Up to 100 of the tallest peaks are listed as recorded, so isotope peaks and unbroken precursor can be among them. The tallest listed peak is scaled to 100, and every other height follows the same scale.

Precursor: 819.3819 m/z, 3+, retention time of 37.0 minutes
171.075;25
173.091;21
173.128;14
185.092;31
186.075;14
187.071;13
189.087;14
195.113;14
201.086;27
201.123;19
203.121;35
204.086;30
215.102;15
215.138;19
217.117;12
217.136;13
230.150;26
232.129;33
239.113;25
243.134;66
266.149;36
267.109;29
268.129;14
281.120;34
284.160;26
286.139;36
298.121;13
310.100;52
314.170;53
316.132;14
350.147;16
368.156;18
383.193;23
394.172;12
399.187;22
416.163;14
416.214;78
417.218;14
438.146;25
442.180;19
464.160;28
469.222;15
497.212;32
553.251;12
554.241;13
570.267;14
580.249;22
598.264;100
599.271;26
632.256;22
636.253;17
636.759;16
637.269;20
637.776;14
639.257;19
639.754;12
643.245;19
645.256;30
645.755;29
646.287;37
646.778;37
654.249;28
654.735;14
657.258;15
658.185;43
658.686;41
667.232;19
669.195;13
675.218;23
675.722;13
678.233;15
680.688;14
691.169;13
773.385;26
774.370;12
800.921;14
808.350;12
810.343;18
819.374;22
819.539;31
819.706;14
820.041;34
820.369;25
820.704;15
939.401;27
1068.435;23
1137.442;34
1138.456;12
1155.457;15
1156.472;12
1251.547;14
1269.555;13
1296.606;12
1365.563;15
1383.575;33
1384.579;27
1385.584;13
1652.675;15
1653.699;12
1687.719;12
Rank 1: MVEHTPDEESIDWTKIEPSVN
ID confidence: 99%
PTMs: none; Calculated mass: 2455.1213 Da; Share of listed intensity explained: 31%; Species: Homo sapiens; Neutral mass: 2455.124 Da; Residues whose order the peaks leave open: M1-H4, P6-D7, I11-D12, W13-E17, P18-S19, V20-N21
Peak annotations: 598.264 is b(5), 416.214 is y(4), 266.149 is internal-PSV-H2O, 203.121 is a(2), 1137.442 is b(10)-H2O, 1383.575 is b(12), 232.129 is y(2), 497.212 is b(4), 1384.579 is b(12) isotope, 599.271 is b(5) isotope, 284.160 is internal-PSV, 1068.435 is b(9), 580.249 is b(5)-H2O, 399.187 is y(4)-NH3, 810.343 is b(7), 368.156 is internal-EHT, 350.147 is internal-EHT-H2O, 215.102 is y(2)-NH3, 469.222 is a(4), 1155.457 is b(10), 1365.563 is b(12)-H2O, 1652.675 is b(14)-H2O, 570.267 is a(5), 417.218 is y(4) isotope, 1385.584 is b(12) 2nd isotope, 1138.456 is b(10)-H2O isotope

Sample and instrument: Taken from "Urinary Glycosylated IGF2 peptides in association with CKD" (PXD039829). The biological material was derived from Homo sapiens. Sample conditions: material: urine; method: CE-MS/MS, Orbitrap Velos, positive mode, HCD. Peptides analyzed as is, no protease digest.